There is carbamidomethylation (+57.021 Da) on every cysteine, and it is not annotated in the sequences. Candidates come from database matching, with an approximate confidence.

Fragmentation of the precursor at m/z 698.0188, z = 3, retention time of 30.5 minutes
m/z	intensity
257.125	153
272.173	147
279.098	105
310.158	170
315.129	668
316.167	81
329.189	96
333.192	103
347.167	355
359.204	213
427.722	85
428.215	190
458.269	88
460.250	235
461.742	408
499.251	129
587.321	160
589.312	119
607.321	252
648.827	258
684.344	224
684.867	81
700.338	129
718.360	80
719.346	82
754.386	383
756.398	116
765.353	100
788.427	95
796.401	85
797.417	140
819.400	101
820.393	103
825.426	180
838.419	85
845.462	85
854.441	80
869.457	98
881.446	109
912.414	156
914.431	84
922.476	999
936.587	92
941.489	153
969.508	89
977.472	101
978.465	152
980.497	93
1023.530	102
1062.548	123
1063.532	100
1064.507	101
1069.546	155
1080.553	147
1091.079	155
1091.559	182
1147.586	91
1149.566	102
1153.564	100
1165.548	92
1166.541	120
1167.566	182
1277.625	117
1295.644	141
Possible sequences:
* DQALAGQLGASGTPAFFIN(deam)GR (confidence 95%)
Modifications: deamidation on N19
Calculated mass: 2091.0385 Da
Precursor mass error: -1.9 ppm
Share of listed intensity explained: 57%
Bond coverage: 15 of 20
Source protein: Thioredoxin domain-containing protein (HNV28_28560, A0A7Y4IMZ1)
Measured neutral mass: 2091.035 Da
Residues whose order the peaks leave open: D1-A3, G6-Q7, N19-R21
Marked peaks:
347.167 y3
460.250 y4
607.321 y5
754.386 y6
825.426 y7
922.476 y8
461.742 y8²⁺
1023.530 y9
1080.553 y10
1167.566 y11
1295.644 y13
315.129 b3
428.215 b4
499.251 b5
684.344 b7
797.417 b8
854.441 b9
1069.546 b12
1062.548 y10-H2O
1063.532 y10-NH3
1149.566 y11-H2O
1277.625 y13-H2O
980.497 y20-NH3²⁺
1153.564 b13-NH3
257.125 internal AGQ
316.167 internal PAF

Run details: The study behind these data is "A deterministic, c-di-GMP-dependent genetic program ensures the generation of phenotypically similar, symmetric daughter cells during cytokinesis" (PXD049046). Sample from Myxococcus xanthus. Conditions of this sample: material: cells; treatment: biotin 100 µM and cephalexin 35 µg/ml; time: 4 h; medium: 1% CTT liquid medium; extract: streptavidin enrichment of biotinylated proteins, on-bead tryptic digest. Enzyme used for proteolysis: trypsin. Instrument = Orbitrap Exploris 480; fragmentation = HCD.